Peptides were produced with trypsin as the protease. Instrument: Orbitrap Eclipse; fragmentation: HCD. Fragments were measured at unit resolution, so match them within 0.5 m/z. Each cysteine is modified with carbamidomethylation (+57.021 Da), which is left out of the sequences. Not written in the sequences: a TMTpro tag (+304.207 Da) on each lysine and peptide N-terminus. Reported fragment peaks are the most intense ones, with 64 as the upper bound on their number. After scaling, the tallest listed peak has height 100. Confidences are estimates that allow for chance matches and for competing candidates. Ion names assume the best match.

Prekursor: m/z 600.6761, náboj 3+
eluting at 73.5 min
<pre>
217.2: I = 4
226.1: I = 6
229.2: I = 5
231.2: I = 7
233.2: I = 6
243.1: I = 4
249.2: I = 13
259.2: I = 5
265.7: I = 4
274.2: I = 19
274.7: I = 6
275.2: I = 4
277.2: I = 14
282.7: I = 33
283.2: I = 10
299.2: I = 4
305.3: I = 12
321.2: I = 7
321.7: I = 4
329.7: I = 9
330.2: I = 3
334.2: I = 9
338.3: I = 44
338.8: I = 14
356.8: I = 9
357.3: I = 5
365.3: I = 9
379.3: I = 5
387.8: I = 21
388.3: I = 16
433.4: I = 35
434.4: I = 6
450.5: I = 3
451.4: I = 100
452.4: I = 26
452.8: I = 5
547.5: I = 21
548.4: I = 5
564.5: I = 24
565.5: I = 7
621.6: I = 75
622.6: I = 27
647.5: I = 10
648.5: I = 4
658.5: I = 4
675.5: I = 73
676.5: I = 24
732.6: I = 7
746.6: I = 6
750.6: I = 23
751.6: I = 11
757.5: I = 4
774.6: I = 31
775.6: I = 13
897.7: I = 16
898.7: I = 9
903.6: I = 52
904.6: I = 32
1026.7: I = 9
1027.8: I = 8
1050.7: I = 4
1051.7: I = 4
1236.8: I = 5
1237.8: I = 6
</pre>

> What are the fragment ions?
282.7 y(2)++, 338.3 b(3)++, 387.8 b(4)++, 433.4 b(1), 434.4 b(1) 13C, 451.4 y(1), 547.5 b(2), 548.4 b(2) 13C, 564.5 y(2), 565.5 y(2) 13C, 621.6 y(3), 622.6 y(3) 13C, 647.5 a(3), 658.5 b(3)-NH3, 675.5 b(3) or b(9)++, 732.6 y(4)-H2O, 746.6 a(4), 750.6 y(4), 751.6 y(4) 13C, 757.5 b(4)-NH3, 774.6 b(4), 775.6 b(4) 13C, 897.7 y(5), 898.7 y(5) 13C, 903.6 b(5), 904.6 b(5) 13C, 1026.7 y(6), 1050.7 b(6)

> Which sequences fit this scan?
* QNQVEFEGLK | 99%

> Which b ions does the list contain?
b1, b2, b3, b4, b5 and b6.